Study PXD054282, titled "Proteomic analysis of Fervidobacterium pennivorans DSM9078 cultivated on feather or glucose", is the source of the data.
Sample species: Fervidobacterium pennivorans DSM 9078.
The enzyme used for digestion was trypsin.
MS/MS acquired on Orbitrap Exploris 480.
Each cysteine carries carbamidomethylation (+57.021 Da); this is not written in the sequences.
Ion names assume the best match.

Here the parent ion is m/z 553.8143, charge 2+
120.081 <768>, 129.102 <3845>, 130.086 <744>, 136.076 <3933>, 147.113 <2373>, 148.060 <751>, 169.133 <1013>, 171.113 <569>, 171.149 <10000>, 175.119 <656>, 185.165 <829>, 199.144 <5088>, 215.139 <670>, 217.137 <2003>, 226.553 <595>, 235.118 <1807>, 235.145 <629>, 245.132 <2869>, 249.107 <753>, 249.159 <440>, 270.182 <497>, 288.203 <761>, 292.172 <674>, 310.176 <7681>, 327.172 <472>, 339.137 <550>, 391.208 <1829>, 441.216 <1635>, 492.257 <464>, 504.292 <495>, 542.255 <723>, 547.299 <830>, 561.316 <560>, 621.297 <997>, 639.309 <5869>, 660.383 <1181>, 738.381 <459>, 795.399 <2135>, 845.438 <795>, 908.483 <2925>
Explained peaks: y_1 +E 148.06, y_2 +T 249.11, y_5 +HGV 542.26, y_6 +P 639.31, y_7 +V 738.38, y_8 +G 795.40, y_9 +I 908.48, b_2 +VV 199.14, y_6-H2O 621.30, a_2 171.15, int. IG 171.11, int. PH 235.12, int. VIG 270.18, int. GVPH 391.21, int. PHGVT 492.26
Candidate: VVIGVPHGVTE
Match confidence: very strong, 99%
Modified residues: none
Formula: C50H83N13O15
Monoisotopic mass: 1105.6132 Da
Precursor error: +0.8 ppm
Backbone bonds with an ion: 7 of 10
Species: Fervidobacterium pennivorans
Measured neutral mass: 1105.614 Da
Peptide ends: one end was not made by the enzyme
Order taken from the database: H7-V9